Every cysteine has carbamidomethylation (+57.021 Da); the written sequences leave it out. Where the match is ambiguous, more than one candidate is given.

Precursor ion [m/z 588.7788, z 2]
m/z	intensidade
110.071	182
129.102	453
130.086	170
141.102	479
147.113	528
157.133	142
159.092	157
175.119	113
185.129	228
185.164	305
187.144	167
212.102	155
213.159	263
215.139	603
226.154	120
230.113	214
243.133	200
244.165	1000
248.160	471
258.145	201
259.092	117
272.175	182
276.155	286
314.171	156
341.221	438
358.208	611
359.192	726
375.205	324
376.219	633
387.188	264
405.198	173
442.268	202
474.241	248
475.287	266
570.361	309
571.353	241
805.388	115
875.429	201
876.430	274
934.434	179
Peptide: IEEGMDQINK, probability 90%
PTMs: none | Precursor error: -5.3 ppm | Share of listed intensity explained: 19% | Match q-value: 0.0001 | Measured neutral mass: 1175.543 Da
Annotated peaks: y1-H2O 129.102; y1-NH3 130.086; y1 147.113; a2 215.139; b2 243.133; y7 805.388; y8 934.434

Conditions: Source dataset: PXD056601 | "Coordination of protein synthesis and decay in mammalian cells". The biological material was derived from Mus musculus. Proteins were proteolysed with trypsin. Fragmentation was carried out by HCD, with Orbitrap Exploris 480 as the instrument.